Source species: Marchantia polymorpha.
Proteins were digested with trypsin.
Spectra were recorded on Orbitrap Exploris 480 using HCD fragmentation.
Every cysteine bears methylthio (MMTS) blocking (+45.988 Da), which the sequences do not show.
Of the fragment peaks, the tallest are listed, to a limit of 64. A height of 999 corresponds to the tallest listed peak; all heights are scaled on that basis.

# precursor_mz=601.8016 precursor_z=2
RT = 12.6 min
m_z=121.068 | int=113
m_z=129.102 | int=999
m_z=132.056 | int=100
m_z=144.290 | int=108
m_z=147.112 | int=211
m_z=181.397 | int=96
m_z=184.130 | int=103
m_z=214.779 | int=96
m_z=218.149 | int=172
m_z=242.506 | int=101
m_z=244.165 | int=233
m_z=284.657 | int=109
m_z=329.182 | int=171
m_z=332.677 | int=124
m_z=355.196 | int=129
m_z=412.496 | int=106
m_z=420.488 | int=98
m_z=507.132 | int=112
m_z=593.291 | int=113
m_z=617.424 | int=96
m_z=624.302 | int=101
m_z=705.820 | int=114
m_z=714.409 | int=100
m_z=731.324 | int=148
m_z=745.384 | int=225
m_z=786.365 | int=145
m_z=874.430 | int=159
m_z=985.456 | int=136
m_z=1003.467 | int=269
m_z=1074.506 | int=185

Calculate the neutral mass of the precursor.
1201.589 Da = 2 × (m/z − 1.00728).

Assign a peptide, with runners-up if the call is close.
#1 KAEEAADAAQAK (confidence 99%)

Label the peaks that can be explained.
129.102 y1-H2O | 1003.467 y10 | 745.384 y8 | 147.112 y1 | 1074.506 y11 | 218.149 y2 | 329.182 b3 | 874.430 y9 | 786.365 b8 | 985.456 b10 | 593.291 precursor-NH3^2

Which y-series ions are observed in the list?
y1, y2, y8, y9, y10 and y11.

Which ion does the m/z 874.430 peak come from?
m/z 874.430: y9, the last 9 residues (EAADAAQAK), charge 1+.